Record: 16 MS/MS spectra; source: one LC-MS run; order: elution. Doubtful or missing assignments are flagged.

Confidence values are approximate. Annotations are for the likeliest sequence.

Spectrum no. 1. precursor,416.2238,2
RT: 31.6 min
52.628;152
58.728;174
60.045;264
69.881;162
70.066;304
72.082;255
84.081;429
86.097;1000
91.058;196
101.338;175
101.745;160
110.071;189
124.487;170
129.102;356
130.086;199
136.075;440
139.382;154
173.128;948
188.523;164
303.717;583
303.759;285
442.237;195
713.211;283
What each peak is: no ion series assigned
Candidate sequences: not identified

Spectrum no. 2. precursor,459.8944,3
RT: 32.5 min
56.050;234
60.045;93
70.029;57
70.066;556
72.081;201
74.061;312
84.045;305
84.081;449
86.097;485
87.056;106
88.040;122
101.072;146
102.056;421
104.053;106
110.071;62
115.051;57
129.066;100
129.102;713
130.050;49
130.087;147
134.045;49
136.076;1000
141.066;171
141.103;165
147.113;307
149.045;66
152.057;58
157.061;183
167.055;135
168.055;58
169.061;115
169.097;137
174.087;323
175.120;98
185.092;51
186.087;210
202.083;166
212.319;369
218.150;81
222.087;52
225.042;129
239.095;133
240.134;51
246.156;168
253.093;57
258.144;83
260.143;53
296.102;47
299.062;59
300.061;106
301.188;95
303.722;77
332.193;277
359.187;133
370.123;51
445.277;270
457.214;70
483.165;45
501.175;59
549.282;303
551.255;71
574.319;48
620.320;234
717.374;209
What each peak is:
- 147.11: y1 +K
- 74.06: y1²⁺
- 332.19: y3 +GQ
- 445.28: y4 +L
- 574.32: y5 +E
- 186.09: b2 +AN
- 129.10: y1-H2O
- 130.09: y1-NH3
- 258.14: y2-NH3
- 169.06: b2-NH3
- 84.05: E-H2O immonium
- 84.08: K-NH3 immonium
- 86.10: L/I immonium
- 87.06: N immonium
- 101.07: Q immonium
- 102.06: E immonium
- 104.05: M immonium
Candidate sequences:
1. ANMKEETELGQK, 85%
Modified residues: none; Elemental formula: C56H96N16O22S; Intensity explained: 40%; From protein: Adenylate kinase (adk, A0A3F3H3X8); Organism: Fructobacillus tropaeoli

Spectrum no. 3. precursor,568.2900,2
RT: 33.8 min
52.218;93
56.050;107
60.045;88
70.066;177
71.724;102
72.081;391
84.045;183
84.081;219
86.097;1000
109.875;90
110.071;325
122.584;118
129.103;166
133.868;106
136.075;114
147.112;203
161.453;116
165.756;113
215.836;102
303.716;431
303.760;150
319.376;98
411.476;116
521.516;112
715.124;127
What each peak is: no ion series assigned
Candidate sequences: no peptide assigned

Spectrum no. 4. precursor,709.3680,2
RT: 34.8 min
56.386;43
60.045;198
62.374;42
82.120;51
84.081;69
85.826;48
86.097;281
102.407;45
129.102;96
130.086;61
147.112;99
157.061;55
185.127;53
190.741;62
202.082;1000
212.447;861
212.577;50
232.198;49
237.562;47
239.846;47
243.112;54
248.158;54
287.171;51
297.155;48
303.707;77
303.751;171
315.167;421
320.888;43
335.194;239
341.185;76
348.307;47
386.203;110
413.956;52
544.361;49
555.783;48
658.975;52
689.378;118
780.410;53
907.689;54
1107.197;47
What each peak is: no ion series assigned
Candidate sequences: not identified

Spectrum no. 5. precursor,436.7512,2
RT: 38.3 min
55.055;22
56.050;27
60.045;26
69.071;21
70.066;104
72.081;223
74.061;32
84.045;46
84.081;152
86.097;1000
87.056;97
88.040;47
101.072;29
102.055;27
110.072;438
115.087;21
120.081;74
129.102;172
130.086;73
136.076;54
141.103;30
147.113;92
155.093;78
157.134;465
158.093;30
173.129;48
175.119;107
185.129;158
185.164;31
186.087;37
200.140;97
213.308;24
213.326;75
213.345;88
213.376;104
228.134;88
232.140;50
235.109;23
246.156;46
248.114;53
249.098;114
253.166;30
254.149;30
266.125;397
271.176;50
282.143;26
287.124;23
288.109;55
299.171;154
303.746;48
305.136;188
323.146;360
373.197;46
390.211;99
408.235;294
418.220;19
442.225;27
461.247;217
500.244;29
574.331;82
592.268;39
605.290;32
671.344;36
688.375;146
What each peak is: no ion series assigned
Candidate sequences: no confident match

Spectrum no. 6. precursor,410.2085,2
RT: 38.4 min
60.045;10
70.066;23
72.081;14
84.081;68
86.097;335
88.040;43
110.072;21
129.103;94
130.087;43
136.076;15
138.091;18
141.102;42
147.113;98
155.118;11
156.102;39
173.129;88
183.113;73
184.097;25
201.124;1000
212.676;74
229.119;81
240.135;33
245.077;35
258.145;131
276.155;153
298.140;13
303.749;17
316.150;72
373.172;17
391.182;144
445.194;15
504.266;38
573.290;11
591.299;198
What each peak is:
- 147.11: y1 +K
- 276.16: y2 +E
- 391.18: y3 +D
- 504.27: y4 +I
- 591.30: y5 +S
- 229.12: b2 +DL
- 316.15: b3 +S
- 129.10: y1-H2O
- 130.09: y1-NH3
- 258.15: y2-H2O
- 373.17: y3-H2O
- 573.29: y5-H2O
- 298.14: b3-H2O
- 88.04: a1
- 201.12: a2
- 245.08: DE internal
- 445.19: SIDE internal
- 60.05: S immonium
- 84.08: K-NH3 immonium
- 86.10: L/I immonium
Candidate sequences:
1. DLSIDEK, 85%
Modified residues: none; Elemental formula: C34H58N8O15; Intensity explained: 84%; From protein: Phenylalanine--tRNA ligase alpha subunit (pheS, A0A3F3HGZ0); Organism: Fructobacillus tropaeoli

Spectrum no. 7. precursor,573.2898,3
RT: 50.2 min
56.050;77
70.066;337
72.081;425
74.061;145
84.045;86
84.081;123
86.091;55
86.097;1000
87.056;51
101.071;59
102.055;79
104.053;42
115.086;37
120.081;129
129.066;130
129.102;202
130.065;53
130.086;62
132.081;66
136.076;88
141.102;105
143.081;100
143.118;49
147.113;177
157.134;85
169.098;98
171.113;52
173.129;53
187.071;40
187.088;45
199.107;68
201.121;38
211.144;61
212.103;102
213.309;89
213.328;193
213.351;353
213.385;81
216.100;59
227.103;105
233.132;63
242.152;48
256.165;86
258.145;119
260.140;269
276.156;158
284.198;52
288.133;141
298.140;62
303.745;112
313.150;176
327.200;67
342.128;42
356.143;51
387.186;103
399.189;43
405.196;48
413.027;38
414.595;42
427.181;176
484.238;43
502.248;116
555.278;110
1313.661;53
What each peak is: no ion series assigned
Candidate sequences: unknown

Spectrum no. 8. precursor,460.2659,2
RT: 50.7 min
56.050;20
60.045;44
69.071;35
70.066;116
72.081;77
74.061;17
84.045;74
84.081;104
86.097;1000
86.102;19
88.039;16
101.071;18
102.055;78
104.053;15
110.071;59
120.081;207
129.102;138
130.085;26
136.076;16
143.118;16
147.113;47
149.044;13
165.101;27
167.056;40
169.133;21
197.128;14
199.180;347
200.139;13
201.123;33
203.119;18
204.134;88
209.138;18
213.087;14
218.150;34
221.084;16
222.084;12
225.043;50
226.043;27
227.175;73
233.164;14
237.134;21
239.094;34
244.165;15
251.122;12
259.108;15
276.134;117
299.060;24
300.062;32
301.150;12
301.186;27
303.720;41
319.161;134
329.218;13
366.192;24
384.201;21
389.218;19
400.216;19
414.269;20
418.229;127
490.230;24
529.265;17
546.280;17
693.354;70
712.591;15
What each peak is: no ion series assigned
Candidate sequences: no confident match

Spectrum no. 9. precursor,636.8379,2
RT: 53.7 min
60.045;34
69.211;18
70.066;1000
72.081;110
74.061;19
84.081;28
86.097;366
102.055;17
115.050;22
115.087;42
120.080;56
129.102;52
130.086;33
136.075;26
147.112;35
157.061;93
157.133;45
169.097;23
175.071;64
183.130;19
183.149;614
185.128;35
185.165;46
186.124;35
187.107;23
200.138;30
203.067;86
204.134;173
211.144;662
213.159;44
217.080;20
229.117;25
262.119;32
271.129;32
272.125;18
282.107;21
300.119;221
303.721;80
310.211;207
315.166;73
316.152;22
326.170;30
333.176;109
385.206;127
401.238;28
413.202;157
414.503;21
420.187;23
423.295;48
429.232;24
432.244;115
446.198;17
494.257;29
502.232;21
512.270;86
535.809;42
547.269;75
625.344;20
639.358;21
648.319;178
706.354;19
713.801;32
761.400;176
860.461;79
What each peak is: no ion series assigned
Candidate sequences: none found

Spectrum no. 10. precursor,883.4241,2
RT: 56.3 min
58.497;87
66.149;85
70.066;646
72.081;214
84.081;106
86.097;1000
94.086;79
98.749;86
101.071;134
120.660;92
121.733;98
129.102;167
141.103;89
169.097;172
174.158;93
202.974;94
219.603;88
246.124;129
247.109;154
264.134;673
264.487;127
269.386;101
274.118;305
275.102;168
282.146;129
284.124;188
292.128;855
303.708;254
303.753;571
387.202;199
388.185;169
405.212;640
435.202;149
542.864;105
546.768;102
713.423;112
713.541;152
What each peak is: no ion series assigned
Candidate sequences: unidentified

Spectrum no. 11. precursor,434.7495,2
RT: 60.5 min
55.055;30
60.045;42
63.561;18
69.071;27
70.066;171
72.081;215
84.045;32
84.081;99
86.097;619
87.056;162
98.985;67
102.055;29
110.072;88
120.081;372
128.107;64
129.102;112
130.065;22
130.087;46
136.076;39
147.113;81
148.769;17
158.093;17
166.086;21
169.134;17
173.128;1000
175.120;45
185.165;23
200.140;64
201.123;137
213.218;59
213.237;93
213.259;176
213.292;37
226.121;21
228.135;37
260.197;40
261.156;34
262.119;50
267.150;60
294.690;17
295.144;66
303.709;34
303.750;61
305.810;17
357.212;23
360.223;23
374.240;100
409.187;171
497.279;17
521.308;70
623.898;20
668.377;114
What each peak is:
- 147.11: y1 +K
- 261.16: y2 +N
- 374.24: y3 +I
- 521.31: y4 +F
- 129.10: y1-H2O
- 130.09: y1-NH3
- 357.21: y3-NH3
- 72.08: V immonium
- 84.08: K-NH3 immonium
- 86.10: L/I immonium
- 87.06: N immonium
- 120.08: F immonium
Candidate sequences:
1. TFVFINK, 40%
2. TVFFINK, 35%
These differ by one swap of neighbours.

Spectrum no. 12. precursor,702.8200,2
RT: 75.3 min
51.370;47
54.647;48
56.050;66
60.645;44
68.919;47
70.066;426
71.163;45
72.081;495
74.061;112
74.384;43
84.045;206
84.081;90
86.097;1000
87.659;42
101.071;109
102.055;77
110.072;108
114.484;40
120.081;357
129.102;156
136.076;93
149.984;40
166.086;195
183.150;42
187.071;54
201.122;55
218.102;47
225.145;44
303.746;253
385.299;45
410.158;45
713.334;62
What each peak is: no ion series assigned
Candidate sequences: none found

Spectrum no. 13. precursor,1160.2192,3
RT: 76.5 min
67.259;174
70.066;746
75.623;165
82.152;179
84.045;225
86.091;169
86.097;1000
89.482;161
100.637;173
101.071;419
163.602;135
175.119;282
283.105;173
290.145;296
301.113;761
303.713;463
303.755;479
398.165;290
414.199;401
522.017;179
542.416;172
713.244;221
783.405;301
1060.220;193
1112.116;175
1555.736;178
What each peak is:
- 175.12: y1 +R
- 290.15: y2 +D
- 301.11: b3 +DGQ
- 414.20: b4 +L
- 783.41: b7 +QQI
- 283.11: b3-H2O
- 398.17: PAND internal
- 70.07: P immonium
- 84.05: E-H2O immonium
- 86.10: L/I immonium
- 101.07: Q immonium
Candidate sequences:
1. DGQLQQIGTGEEILTNPANDYVENFVEDVDR, 60%

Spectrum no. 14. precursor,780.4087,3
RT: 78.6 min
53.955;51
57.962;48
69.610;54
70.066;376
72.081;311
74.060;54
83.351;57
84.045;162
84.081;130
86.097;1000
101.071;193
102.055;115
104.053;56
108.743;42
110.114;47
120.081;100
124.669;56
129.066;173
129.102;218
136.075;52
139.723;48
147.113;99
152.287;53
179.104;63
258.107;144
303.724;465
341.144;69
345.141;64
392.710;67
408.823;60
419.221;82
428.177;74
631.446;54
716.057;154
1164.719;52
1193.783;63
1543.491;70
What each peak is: no ion series assigned
Candidate sequences: unassigned

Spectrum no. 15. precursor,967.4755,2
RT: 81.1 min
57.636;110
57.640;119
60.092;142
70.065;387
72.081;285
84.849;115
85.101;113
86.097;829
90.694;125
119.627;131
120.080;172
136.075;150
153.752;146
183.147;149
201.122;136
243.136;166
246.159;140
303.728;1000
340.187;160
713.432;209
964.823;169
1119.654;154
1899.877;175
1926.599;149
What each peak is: no ion series assigned
Candidate sequences: unassigned

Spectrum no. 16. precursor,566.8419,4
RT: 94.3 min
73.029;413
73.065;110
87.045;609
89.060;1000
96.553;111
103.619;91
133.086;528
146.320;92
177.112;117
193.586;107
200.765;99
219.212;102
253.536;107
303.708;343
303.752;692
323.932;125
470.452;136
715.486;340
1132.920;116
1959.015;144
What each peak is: no ion series assigned
Candidate sequences: no confident match

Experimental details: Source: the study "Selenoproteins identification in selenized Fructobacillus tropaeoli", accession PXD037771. Material from Fructobacillus tropaeoli was analysed. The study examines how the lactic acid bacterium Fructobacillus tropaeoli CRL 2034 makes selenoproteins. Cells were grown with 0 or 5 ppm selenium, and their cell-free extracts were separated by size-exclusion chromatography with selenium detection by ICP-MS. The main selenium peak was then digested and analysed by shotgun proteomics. The sample: strain: CRL 2034; material: cell-free extract; medium: MRSf; time: 24 h growth; extract: size-exclusion chromatography selenium peak fraction, trypsin digest. Protein digestion was performed with trypsin. Tandem mass spectra were obtained on Q Exactive HF by means of HCD fragmentation.